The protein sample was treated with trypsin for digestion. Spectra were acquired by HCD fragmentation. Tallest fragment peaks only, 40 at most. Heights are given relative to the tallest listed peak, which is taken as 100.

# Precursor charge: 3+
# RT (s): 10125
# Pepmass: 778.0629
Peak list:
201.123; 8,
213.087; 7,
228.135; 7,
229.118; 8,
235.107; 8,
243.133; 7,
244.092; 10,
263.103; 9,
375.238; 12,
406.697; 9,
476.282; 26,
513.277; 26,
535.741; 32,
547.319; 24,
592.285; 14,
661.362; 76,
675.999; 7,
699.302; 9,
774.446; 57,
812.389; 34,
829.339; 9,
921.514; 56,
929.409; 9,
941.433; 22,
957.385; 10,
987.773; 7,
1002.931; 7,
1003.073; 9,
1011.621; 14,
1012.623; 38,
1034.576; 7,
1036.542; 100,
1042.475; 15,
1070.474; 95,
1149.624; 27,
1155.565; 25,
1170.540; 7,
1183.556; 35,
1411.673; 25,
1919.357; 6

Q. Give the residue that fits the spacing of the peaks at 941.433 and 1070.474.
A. Measured gap 129.041 versus residue mass 129.043: a match to glutamate (E).

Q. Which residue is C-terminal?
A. It is arginine (R).

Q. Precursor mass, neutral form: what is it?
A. With 1.00728 as the proton mass, (m/z − 1.00728) × 3 = 2331.167 Da.

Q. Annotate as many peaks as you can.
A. 375.238 y3 +SLR | 476.282 y4 +T | 547.319 y5 +A | 661.362 y6 +N | 774.446 y7 +L | 921.514 y8 +F | 1036.542 y9 +D | 1149.624 y10 +L | 513.277 b4 | 812.389 b7 +PSD | 406.697 b7++ | 941.433 b8 +E | 1070.474 b9 +E | 535.741 b9++ | 1183.556 b10 +L | 592.285 b10++ | 1411.673 b12 +LD | 1042.475 a9 | 1155.565 a10 | 201.123 SL internal | 213.087 DP internal | 228.135 LN internal | 229.118 LD internal | 235.107 DF-CO internal | 243.133 EL internal | 263.103 DF internal

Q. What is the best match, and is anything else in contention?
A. {"IQRDPSDEELLDFLNATSLR": "99%"}

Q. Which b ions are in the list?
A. b4, b7, b8, b9, b10 and b12.

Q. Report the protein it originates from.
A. Internalin-related protein (CT0836, Q8KE54), residues 134 to 153.